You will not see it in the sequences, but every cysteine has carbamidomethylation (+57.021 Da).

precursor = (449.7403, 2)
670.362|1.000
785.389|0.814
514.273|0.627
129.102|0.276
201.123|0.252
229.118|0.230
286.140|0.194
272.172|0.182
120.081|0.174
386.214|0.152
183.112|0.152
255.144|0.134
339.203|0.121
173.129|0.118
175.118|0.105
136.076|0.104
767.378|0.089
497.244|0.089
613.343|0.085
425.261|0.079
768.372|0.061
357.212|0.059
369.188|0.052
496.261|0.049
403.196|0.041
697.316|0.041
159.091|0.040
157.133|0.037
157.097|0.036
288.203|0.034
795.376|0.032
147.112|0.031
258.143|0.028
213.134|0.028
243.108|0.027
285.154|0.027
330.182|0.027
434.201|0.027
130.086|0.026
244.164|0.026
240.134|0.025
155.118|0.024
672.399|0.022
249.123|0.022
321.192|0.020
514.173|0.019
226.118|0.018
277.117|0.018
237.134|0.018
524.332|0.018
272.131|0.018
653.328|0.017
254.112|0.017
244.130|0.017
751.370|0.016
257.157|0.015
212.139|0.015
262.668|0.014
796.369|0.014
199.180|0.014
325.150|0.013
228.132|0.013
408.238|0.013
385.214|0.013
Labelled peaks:
y1: 175.118
y2: 272.172
y3: 386.214
y4: 514.273
y5: 613.343
y6: 670.362
y7: 785.389
b2: 229.118
b3: 286.140
y2-NH3: 255.144
y3-NH3: 369.188
y4-H2O: 496.261
y4-NH3: 497.244
y7-H2O: 767.378
a2: 201.123
a3: 258.143
internal GV-CO: 129.102
internal GV: 157.097
internal VQ: 228.132
internal QN: 243.108
internal GVQ: 285.154
Call: LDGVQNPR
Conf.: 99%
Modified residues: none
Monoisotopic mass: 897.4668 Da
Bonds covered: 7 of 7
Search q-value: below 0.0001
Species: Homo sapiens
Neutral mass: 897.466 Da
Peptide ends: one end was not made by the enzyme

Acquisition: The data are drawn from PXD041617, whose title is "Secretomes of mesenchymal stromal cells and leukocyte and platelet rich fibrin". The sample is from Homo sapiens. Conditions of this sample: material: L-PRF conditioned medium; extract: conditioned medium, 3 kDa ultrafiltration. The digesting enzyme was trypsin. For these measurements the instrument was LTQ Orbitrap Elite and fragmentation was done by HCD.